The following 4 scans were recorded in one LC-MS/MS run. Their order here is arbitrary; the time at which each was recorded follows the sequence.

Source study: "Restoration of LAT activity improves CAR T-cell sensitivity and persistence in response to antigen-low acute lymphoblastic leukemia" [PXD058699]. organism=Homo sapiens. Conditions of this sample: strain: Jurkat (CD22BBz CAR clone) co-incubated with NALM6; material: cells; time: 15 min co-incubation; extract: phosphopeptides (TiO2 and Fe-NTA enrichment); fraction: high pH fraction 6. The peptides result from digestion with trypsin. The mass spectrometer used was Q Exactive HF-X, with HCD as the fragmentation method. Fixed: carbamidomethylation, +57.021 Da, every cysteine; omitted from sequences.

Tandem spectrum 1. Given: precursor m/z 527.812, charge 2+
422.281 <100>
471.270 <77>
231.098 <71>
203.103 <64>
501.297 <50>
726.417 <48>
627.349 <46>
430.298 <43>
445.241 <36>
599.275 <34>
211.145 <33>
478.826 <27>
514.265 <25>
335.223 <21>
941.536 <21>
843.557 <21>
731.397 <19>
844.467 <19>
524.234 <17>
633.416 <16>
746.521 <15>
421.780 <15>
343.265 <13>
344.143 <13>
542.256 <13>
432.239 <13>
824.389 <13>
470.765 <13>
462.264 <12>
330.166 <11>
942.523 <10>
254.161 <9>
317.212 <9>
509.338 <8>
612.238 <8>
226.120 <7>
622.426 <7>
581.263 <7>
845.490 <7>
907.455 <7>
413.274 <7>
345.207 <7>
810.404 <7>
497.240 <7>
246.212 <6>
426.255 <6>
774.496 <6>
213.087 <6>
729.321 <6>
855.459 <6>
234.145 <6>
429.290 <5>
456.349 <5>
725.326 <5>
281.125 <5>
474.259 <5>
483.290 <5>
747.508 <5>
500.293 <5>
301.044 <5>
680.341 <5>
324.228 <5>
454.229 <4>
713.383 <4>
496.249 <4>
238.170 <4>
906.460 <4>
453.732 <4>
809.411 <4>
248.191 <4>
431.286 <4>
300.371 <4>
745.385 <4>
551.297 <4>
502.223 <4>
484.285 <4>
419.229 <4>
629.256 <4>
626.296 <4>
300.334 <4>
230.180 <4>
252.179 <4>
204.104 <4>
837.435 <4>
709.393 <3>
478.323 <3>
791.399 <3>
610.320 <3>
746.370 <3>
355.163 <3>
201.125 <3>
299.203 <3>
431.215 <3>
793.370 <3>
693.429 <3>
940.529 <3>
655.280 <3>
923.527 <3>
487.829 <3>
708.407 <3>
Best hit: IPLK(+4)PS(ph)PSK(+4) (confidence 98%)
Identified fragments: 238.170 [y(2)]; 335.223 [y(3)]; 502.223 [y(4)]; 599.275 [y(5)]; 731.397 [y(6)]; 941.536 [y(8)]; 471.270 [y(8)^2+]; 211.145 [b(2)]; 324.228 [b(3)]; 456.349 [b(4)]; 317.212 [y(3)-H2O]; 501.297 [y(5)-H3PO4]; 581.263 [y(5)-H2O]; 633.416 [y(6)-H3PO4]; 713.383 [y(6)-H2O]; 843.557 [y(8)-H3PO4]; 923.527 [y(8)-H2O]; 422.281 [y(8)-H3PO4^2+]; 462.264 [y(8)-H2O^2+]; 622.426 [b(6)-H3PO4]; 478.826 [precursor-H3PO4^2+]; 343.265 [internal PLK(+4)]
Recorded at 27.0 min

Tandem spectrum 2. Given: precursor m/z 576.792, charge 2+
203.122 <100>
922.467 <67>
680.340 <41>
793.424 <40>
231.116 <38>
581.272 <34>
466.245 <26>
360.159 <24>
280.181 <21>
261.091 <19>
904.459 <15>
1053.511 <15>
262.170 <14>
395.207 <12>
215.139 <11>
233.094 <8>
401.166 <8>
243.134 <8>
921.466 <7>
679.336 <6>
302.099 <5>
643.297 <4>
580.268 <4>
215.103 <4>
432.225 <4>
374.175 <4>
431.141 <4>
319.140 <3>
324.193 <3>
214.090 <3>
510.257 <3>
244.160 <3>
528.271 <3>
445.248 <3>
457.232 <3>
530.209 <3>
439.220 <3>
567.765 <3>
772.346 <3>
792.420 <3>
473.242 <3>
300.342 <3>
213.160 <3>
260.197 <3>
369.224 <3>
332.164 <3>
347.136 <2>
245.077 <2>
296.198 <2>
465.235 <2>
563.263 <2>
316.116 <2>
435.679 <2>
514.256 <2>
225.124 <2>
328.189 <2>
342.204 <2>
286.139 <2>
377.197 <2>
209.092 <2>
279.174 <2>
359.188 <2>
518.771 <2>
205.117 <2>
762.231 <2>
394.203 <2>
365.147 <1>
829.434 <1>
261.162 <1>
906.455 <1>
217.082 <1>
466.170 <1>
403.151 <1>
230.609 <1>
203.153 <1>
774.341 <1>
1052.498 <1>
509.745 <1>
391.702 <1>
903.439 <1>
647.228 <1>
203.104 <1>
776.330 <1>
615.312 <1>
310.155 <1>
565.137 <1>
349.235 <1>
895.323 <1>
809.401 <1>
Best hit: VMEIVDADEK(+4) (confidence 99%)
Identified fragments: 280.181 [y(2)]; 395.207 [y(3)]; 466.245 [y(4)]; 581.272 [y(5)]; 680.340 [y(6)]; 793.424 [y(7)]; 922.467 [y(8)]; 1053.511 [y(9)]; 231.116 [b(2)]; 360.159 [b(3)]; 473.242 [b(4)]; 262.170 [y(2)-H2O]; 377.197 [y(3)-H2O]; 563.263 [y(5)-H2O]; 904.459 [y(8)-H2O]; 203.122 [a(2)]; 332.164 [a(3)]; 445.248 [a(4)]; 213.160 [internal IV]; 215.103 [internal VD]; 215.139 [internal EI-CO]; 217.082 [internal DE-CO]; 225.124 [internal EI-H2O]; 233.094 [internal ME-CO]; 243.134 [internal EI]; 245.077 [internal DE]; 261.091 [internal ME]; 286.139 [internal VDA]; 302.099 [internal DAD]; 316.116 [internal ADE]; 324.193 [internal EIV-H2O]; 328.189 [internal IVD]; 342.204 [internal EIV]; 374.175 [internal MEI]; 401.166 [internal VDAD]; 431.141 [internal DADE]; 457.232 [internal EIVD]
Recorded at 47.8 min

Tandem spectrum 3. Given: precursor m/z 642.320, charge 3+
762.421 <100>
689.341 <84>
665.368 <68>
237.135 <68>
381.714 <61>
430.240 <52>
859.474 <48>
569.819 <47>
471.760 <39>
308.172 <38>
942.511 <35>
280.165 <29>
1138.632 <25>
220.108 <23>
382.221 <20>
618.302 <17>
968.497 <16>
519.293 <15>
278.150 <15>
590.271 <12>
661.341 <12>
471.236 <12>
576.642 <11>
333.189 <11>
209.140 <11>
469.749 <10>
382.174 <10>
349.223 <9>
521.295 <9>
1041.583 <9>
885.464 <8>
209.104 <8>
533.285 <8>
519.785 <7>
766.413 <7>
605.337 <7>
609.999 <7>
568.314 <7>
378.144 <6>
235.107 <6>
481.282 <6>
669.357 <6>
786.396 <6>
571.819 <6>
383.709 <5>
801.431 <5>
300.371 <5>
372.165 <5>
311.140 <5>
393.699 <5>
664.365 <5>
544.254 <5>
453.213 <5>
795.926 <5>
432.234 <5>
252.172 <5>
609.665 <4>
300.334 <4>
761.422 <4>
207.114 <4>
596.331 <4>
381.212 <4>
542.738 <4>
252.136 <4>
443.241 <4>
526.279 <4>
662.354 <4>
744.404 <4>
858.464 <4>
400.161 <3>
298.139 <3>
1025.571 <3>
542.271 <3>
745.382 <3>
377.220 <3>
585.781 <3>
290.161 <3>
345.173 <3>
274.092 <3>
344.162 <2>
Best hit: VHAYFAPVT(ph)PPPSVGGSR(+6) (confidence 99%)
Identified fragments: 481.282 [y(5)]; 568.314 [y(6)]; 665.368 [y(7)]; 333.189 [y(7)^2+]; 762.421 [y(8)]; 381.714 [y(8)^2+]; 859.474 [y(9)]; 430.240 [y(9)^2+]; 237.135 [b(2)]; 308.172 [b(3)]; 471.236 [b(4)]; 618.302 [b(5)]; 689.341 [b(6)]; 345.173 [b(6)^2+]; 786.396 [b(7)]; 393.699 [b(7)^2+]; 885.464 [b(8)]; 443.241 [b(8)^2+]; 744.404 [y(8)-H2O]; 942.511 [y(10)-H3PO4]; 471.760 [y(10)-H3PO4^2+]; 1041.583 [y(11)-H3PO4]; 521.295 [y(11)-H3PO4^2+]; 1138.632 [y(12)-H3PO4]; 569.819 [y(12)-H3PO4^2+]; 605.337 [y(13)-H3PO4^2+]; 795.926 [y(16)-H3PO4^2+]; 290.161 [b(3)-H2O]; 968.497 [b(9)-H3PO4]; 533.285 [b(10)-H3PO4^2+]; 209.140 [a(2)]; 609.665 [precursor-H3PO4^3+]; 207.114 [internal AY-CO]; 209.104 [internal HA]; 235.107 [internal AY]; 311.140 [internal YF]; 372.165 [internal HAY]; 378.144 [internal PVT(ph)]; 381.212 [internal PPSV]; 382.174 [internal AYF]; 453.213 [internal AYFA]; 609.999 [precursor-H3PO4^3+ 13C]
Recorded at 75.0 min

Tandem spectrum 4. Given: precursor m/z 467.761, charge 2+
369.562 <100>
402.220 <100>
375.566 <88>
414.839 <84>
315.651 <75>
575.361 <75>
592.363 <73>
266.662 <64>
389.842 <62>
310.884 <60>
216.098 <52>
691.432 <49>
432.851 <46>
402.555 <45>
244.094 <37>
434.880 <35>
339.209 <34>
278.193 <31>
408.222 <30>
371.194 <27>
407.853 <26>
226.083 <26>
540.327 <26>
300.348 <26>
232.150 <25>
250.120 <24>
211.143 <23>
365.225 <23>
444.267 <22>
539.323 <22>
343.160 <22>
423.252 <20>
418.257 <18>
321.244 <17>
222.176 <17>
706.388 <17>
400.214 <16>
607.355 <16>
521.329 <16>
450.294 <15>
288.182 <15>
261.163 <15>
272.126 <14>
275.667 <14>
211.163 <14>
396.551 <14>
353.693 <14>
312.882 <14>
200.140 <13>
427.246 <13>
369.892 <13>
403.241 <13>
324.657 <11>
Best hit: NEVAAEVAK(+4) (confidence 99%)
Identified fragments: 222.176 [y(2)]; 321.244 [y(3)]; 521.329 [y(5)]; 261.163 [y(5)^2+]; 592.363 [y(6)]; 691.432 [y(7)]; 244.094 [b(2)]; 343.160 [b(3)]; 226.083 [b(2)-H2O]; 216.098 [a(2)]; 272.126 [internal AAE]; 371.194 [internal EVAA]
Recorded at 10.7 min